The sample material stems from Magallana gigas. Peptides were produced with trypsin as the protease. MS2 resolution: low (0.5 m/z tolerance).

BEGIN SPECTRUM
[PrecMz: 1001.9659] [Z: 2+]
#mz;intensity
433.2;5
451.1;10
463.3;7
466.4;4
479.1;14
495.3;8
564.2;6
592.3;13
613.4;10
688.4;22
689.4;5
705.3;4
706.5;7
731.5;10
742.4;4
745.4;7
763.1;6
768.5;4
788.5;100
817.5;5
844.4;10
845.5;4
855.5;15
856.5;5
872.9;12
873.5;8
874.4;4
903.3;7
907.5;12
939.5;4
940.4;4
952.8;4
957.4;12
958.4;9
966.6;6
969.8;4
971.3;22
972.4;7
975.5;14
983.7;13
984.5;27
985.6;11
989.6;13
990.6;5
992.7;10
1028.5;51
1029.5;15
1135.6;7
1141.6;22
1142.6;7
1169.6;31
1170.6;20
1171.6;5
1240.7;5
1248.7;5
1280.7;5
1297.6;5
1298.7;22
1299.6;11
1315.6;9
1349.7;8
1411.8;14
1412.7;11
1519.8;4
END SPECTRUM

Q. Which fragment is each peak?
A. 688.4 [y5]; 874.4 [y6 +W]; 971.3 [y7 +P]; 1028.5 [y8 +G]; 1141.6 [y9 +L]; 1240.7 [y10 +V]; 975.5 [b9]; 1315.6 [b12 +GPW]; 745.4 [b7-H2O]; 844.4 [b8-H2O]; 957.4 [b9-H2O]; 1297.6 [b12-H2O]; 1298.7 [b12-NH3]; 689.4 [y5 M+1]; 972.4 [y7 M+1]; 1029.5 [y8 M+1]; 1142.6 [y9 M+1]; 1299.6 [b12-NH3 M+1]

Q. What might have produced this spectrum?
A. EM[+15.9949]INSGDVLGPWPEEWK
Est. probability: 99%

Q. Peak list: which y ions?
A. y5, y6, y7, y8, y9 and y10.

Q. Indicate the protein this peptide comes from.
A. Thymidine phosphorylase (A0A8W8J1Q4), residues 64 to 80 (other genes whose proteins hold it: 1).

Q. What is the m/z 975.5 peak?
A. Peak m/z 975.5 -> b9: the first 9 residues (EMINSGDVL), charge 1+.